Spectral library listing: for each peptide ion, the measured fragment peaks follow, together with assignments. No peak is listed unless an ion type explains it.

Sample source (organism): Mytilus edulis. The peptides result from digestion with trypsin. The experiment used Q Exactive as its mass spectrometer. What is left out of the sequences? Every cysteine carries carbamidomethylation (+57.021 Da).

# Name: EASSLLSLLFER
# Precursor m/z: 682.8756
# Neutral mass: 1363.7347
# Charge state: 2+
#mass,Int.,Annotation
102.055,0.101,a1
120.080,0.153,F immonium
173.091,0.197,a2
173.127,0.077,SL-CO internal
175.118,0.263,y1
183.076,0.138,b2-H2O
201.086,0.152,b2
201.122,0.100,SL internal
270.108,0.099,b3-H2O
296.195,0.051,SLL-H2O internal
304.159,0.057,y2
314.206,0.072,SLL internal
357.139,0.159,b4-H2O
434.200,0.101,y3-NH3
451.228,0.165,y3
470.222,0.073,b5-H2O
564.310,0.254,y4
677.395,0.200,y5
764.426,1.000,y6
877.510,0.923,y7
990.592,0.225,y8
1077.621,0.196,y9
1164.657,0.289,y10
Estimated probability: 99%

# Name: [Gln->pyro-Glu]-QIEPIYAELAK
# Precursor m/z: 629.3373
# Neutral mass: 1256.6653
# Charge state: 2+
#mass,Int.,Annotation
102.055,0.449,E immonium
129.102,0.296,y1-H2O
130.086,0.117,y1-NH3
136.075,0.355,Y immonium
147.112,0.274,y1
183.148,1.000,PI-CO internal
197.128,0.613,a2
200.138,0.050,y2-H2O
201.085,0.090,AE internal
209.090,0.049,EP-H2O internal
211.143,0.293,PI internal
218.149,0.237,y2
225.122,0.164,b2
227.102,0.184,EP internal
235.107,0.148,YA internal
243.133,0.049,IE internal
314.170,0.140,AEL internal
331.232,0.275,y3
364.148,0.279,YAE internal
374.205,0.089,PIY internal
442.265,0.050,y4-H2O
451.218,0.055,b4
452.759,0.253,y8^2
460.278,0.163,y4
477.231,0.101,IYAE internal
531.311,0.430,y5
574.287,0.184,PIYAE internal
687.368,0.112,PIYAEL internal
694.374,0.872,y6
807.460,0.348,y7
904.512,0.422,y8
Estimated probability: 99%

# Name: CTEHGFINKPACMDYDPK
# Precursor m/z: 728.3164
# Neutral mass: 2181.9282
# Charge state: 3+
#mass,Int.,Annotation
226.154,0.167,y2-H2O
244.165,1.000,y2
329.126,0.155,PAC internal
373.116,0.056,b3-H2O
391.127,0.056,b3
407.104,0.102,CMD internal
500.190,0.077,y8^2
528.185,0.090,b4
575.193,0.149,PACMD internal
585.208,0.141,b5
732.275,0.269,b6
817.366,0.086,a7
845.359,0.185,b7
928.348,0.052,y7
959.398,0.153,b8
981.368,0.063,y8-H2O
1096.427,0.160,y9
Estimated probability: 99%

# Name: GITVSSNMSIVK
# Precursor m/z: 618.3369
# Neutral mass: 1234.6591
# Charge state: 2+
#mass,Int.,Annotation
86.096,0.410,L/I immonium
87.055,0.059,N immonium
129.102,0.172,y1-H2O
130.086,0.129,y1-NH3
143.117,0.877,a2
147.112,0.173,y1
171.112,0.395,b2
173.128,0.683,TV-CO internal
201.123,0.163,TV internal
246.180,0.101,y2
254.149,0.507,b3-H2O
272.160,0.272,b3
289.112,0.070,SSN internal
353.216,0.075,b4-H2O
359.263,0.078,y3
420.151,0.069,SSNM internal
446.296,0.134,y4
691.375,0.090,y6
778.408,0.227,y7
847.423,0.065,y8-H2O
865.442,1.000,y8
964.509,0.202,y9
1065.556,0.205,y10
Estimated probability: 99%

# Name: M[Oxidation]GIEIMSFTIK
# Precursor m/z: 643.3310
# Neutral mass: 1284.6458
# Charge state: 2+
#mass,Int.,Annotation
102.055,0.242,E immonium
120.080,1.000,F immonium
129.102,0.497,y1-H2O
130.086,0.294,y1-NH3
147.112,0.281,y1
177.068,0.067,a2
187.143,0.078,TI-CO internal
197.128,0.075,TI-H2O internal
205.063,0.336,b2
215.138,0.106,TI internal
243.133,0.224,IE internal
254.149,0.088,b3-CH4SO
318.147,0.393,b3
447.185,0.073,b4
508.309,0.108,y4
595.344,0.085,y5
726.378,0.212,y6
839.468,0.189,y7
968.501,0.360,y8
Estimated probability: 99%